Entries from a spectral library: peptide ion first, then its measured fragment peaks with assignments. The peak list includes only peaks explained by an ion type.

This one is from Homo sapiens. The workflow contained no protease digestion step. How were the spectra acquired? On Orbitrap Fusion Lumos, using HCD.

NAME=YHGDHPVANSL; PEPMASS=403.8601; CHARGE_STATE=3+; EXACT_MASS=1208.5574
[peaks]
110.072	0.24 Imm-H
132.102	0.38 y1
136.076	0.36 Imm-Y
169.134	0.27 int(PV-CO)
197.129	0.18 int(PV)
219.134	0.12 y2
268.166	0.14 int(PVA)
273.135	0.19 a2
301.130	0.68 b2
305.622	0.13 b5++
310.115	0.23 int(HGD)
354.148	0.22 b6++
382.210	0.10 int(PVAN)
439.201	0.39 b8++
447.174	0.19 int(HGDH)
473.179	0.11 b4
496.224	0.12 b9++
582.242	0.27 a5
610.237	1.00 b5
Chance of being right: 0.99

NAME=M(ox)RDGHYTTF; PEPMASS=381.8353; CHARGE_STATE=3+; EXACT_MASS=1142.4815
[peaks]
110.071	0.21 Imm-H
120.081	1.00 Imm-F
136.076	0.60 Imm-Y
166.086	0.40 y1
307.129	0.30 b5++
388.661	0.13 b6++
430.179	0.20 b7-H2O++
439.186	0.05 b7++
476.192	0.04 b4
549.253	0.19 b5-CH4SO
585.257	0.04 a5
613.252	0.50 b5
Chance of being right: 0.99

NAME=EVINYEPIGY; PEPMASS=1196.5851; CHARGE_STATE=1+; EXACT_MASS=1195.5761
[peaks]
136.076	0.13 Imm-Y
201.123	0.17 a2
229.118	0.39 b2
239.103	0.11 y2
268.165	0.16 int(PIG)
342.203	0.15 b3
352.188	0.14 y3
391.197	0.25 int(INY)
407.156	0.47 int(NYE)
449.240	1.00 y4
456.246	0.17 b4
520.241	0.17 int(INYE)
591.316	0.08 a5
601.299	0.27 b5-H2O
619.308	0.30 b5
Chance of being right: 0.99

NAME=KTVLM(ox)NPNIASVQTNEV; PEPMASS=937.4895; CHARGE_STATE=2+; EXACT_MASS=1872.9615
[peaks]
212.103	0.36 int(NP)
216.098	0.49 int(TN)
228.134	0.32 int(NI)
229.118	0.55 y2-H2O
230.114	0.26 int(QT)
244.092	0.48 int(NE)
315.167	0.27 int(SVQ)
327.130	0.23 int(TNE-H2O)
345.140	0.52 int(TNE)
473.200	0.22 int(QTNE)
514.284	0.41 b9++
549.803	0.31 b10++
572.267	0.47 y5-H2O
584.314	0.38 b11-H2O++
589.337	0.24 b5
590.278	0.25 y5
686.357	0.22 b6-NH3
703.383	0.49 b6
878.942	0.22 b16++
914.477	0.44 b8
1027.561	0.99 b9
1098.598	0.99 b10
1167.623	0.50 b11-H2O
1171.602	0.21 y11
1185.631	0.58 b11
1266.688	0.42 b12-H2O
1284.701	1.00 b12
1412.760	0.71 b13
Chance of being right: 0.99